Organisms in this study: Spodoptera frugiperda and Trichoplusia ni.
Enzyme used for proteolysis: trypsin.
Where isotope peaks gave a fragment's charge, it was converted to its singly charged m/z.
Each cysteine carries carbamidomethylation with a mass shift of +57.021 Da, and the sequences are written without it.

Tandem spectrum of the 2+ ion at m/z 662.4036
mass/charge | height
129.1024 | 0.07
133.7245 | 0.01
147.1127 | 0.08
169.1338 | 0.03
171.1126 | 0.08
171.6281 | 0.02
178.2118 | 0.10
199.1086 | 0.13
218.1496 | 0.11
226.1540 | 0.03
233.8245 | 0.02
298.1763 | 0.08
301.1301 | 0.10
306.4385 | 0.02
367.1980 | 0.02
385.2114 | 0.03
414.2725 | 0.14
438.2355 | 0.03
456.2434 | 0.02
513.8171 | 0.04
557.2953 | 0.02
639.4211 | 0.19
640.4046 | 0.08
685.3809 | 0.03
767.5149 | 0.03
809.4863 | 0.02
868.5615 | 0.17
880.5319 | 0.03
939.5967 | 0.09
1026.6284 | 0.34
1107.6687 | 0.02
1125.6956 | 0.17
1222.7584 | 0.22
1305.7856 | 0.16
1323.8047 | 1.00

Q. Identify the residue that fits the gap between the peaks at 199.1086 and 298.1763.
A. Between the peaks lies a gap of 99.0677, matching valine (V), for which the residue mass is 99.0684.

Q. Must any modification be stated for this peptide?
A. No modification to report.

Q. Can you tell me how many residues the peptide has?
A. 13 residues.

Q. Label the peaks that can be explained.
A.
y1-H2O	129.1024
y1	147.1127
a2	171.1126
b2	199.1086
y2	218.1496
int KP	226.1540
b3	298.1763
b4-H2O	367.1980
b4	385.2114
y4	414.2725
b5-H2O	438.2355
b5	456.2434
y10^2	513.8171
b6	557.2953
y6	639.4211
b7	685.3809
y7	767.5149
y8	868.5615
y9	939.5967
y10	1026.6284
y11-H2O	1107.6687
y11	1125.6956
y12	1222.7584
precursor	1323.8047

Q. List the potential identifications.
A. TPVSATKPKPVAK, probability 99%

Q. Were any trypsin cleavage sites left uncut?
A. None.

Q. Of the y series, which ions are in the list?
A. y1, y2, y4, y6, y7, y8, y9, y10, y11 and y12.

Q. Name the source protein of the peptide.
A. Nucleolar protein dao-5 isoform X1 (LOC113495465, A0A7E5VNZ1, Trichoplusia ni), residues 430 to 442.

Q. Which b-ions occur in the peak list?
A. b2, b3, b4, b5, b6 and b7.